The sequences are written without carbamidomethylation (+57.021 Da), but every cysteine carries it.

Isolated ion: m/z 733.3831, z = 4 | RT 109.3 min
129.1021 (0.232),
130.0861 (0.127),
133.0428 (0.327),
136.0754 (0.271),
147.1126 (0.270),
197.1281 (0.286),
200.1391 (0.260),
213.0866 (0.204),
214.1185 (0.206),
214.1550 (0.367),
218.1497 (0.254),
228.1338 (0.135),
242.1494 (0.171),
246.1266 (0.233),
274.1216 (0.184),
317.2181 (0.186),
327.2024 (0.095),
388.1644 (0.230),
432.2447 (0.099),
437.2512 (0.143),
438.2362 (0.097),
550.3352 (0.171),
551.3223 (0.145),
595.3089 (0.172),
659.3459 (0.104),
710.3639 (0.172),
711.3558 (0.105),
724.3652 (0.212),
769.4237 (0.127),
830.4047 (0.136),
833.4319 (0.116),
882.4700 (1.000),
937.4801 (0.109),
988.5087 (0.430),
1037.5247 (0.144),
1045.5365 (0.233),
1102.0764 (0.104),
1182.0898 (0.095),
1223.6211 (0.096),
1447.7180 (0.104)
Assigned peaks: y1 +K (147.1126) | y2 +A (218.1497) | y3 +V (317.2181) | y4 +D (432.2447) | y5 +Y (595.3089) | y13 2+ (769.4237) | y15 2+ +PE (882.4700) | y17 2+ +PD (988.5087) | y17 3+ (659.3459) | y18 2+ +N (1045.5365) | y19 2+ +I (1102.0764) | y20 2+ +C (1182.0898) | b2 +QL (242.1494) | y1-H2O (129.1021) | y1-NH3 (130.0861) | y2-H2O (200.1391) | b4-H2O (437.2512) | b4-NH3 (438.2362) | b5-H2O (550.3352) | b5-NH3 (551.3223) | b6-H2O (710.3639) | b6-NH3 (711.3558) | a2 (214.1550) | internal PD (213.0866) | internal VN (214.1185) | internal NI (228.1338) | internal IC-CO (246.1266) | internal IC (274.1216) | internal LVN (327.2024) | internal NIC (388.1644) | immonium C(cam) (133.0428) | immonium Y (136.0754)
Top candidate: QLVNICINPDPEKRPDIAYVYDVAK, probability 0.99
Mods: only the fixed ones; Elemental formula: C131H208N34O40S; Theoretical neutral mass: 2929.5008 Da; Precursor error: +0.9 ppm; Intensity explained: 85%; Bond coverage: 12 of 24; Species: Mus musculus

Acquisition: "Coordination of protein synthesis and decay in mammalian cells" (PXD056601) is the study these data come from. This sample is of Mus musculus origin. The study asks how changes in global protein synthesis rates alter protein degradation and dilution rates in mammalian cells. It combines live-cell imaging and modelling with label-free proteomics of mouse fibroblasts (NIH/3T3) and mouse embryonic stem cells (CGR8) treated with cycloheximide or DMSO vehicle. The proteins were cleaved with trypsin. The mass spectrometer used was Orbitrap Exploris 480, with HCD as the fragmentation method.